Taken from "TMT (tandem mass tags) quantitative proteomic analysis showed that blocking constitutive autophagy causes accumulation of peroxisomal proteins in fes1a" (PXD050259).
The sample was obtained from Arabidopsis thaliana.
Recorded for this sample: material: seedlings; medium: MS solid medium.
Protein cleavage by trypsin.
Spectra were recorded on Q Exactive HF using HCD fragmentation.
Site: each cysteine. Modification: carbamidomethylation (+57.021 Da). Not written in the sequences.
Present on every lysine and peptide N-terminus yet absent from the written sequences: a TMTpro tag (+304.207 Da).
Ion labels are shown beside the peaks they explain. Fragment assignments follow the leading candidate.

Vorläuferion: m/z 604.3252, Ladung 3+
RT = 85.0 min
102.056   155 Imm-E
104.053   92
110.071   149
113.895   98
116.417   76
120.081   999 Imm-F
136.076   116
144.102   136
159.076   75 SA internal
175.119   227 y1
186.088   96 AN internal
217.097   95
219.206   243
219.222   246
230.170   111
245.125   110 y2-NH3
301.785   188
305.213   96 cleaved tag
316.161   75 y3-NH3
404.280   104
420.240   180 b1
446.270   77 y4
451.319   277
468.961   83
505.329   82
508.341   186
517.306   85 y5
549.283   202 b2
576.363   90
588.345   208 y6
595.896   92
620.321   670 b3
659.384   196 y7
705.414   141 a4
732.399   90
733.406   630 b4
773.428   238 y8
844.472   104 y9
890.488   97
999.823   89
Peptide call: DEALFSANAAALASR
Posterior probability: 99%
Elemental formula: C72[13C]7H128N20[15N]2O26
Calculated mass: 1809.9546 Da
Matched intensity: 62%
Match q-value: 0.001
Precursor neutral mass: 1809.954 Da
Order not fixed by the main ion series: F5-S6, L12-S14